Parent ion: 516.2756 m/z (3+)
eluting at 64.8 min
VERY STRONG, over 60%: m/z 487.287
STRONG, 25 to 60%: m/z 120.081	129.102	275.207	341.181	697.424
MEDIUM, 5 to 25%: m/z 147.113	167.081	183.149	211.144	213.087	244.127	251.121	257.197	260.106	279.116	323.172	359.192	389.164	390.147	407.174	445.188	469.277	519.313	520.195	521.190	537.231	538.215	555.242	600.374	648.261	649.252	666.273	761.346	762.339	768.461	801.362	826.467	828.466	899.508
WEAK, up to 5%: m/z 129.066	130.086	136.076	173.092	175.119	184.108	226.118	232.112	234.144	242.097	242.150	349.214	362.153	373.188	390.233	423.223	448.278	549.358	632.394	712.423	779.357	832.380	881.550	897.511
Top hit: QMFMQLAPIPDKK (0.99)
PTMs: none
Backbone bonds with an ion: 11 of 12
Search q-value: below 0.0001
Protein's organism: Streptococcus mutans
Precursor neutral mass: 1545.805 Da
Peak labels:
147.113	y1
275.207	y2
390.233	y3
487.287	y4
600.374	y5
697.424	y6
349.214	y6(2+)
768.461	y7
881.550	y8
260.106	b2
407.174	b3
538.215	b4
666.273	b5
779.357	b6
129.102	y1-H2O
130.086	y1-NH3
257.197	y2-H2O
469.277	y4-H2O
242.097	b2-H2O
389.164	b3-H2O
390.147	b3-NH3
521.190	b4-NH3
648.261	b5-H2O
649.252	b5-NH3
761.346	b6-H2O
832.380	b7-H2O
232.112	a2
183.149	int(PI-CO)
211.144	int(PI)
213.087	int(PD)
242.150	int(QL)
244.127	int(DK)
251.121	int(MF-CO)
279.116	int(MF)
341.181	int(PDK)
373.188	int(MQL)
423.223	int(PIPD)
120.081	immonium F

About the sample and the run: Derived from Streptococcus mutans serotype C. Sample conditions: material: cytoplasmic membrane; medium: Terleckyj defined medium; genotype: srtA deletion. Protein digestion was performed with trypsin. MS used: Q Exactive HF.